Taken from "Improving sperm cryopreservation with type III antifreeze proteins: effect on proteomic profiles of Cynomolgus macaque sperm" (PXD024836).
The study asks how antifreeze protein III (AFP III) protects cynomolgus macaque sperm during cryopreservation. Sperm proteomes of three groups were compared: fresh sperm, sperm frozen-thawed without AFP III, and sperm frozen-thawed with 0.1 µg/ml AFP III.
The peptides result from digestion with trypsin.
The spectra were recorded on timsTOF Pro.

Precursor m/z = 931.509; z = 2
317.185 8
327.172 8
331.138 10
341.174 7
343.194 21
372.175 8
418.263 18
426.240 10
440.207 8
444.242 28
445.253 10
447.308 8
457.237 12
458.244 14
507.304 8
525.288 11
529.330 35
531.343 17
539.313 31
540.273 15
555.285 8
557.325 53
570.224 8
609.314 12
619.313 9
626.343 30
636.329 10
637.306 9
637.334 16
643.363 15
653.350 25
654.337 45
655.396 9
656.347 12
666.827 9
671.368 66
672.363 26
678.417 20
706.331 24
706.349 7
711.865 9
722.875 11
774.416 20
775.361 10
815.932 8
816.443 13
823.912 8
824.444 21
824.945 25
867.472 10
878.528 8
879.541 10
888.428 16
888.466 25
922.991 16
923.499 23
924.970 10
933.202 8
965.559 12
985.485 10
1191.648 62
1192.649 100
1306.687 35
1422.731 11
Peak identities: 418.263: y4 | 531.343: y5 | 678.417: y6 | 878.528: y8 | 965.559: y9 | 1191.648: y11 | 653.350: y12^2+ | 824.444: y15^2+ | 444.242: b4 | 557.325: b5 | 671.368: b6 | 815.932: y15-17^2+ | 539.313: b5-18 | 654.337: b6-17 | 529.330: a5 | 922.991: precursor-17^2+ | 343.194: int. LTQ | 457.237: int. TQLN | 824.945: y15^2+ M+1 | 923.499: precursor-17^2+ M+1
Possible identities: {"TLTQLNPESSLFIIASK": 0.98}
PTMs: none | Chemical formula: C84H140N20O27 | Theoretical neutral mass: 1861.0197 Da | Residues whose order the peaks leave open: T1-L2, T3-Q4, P7-E8, S10-L11, I14-K17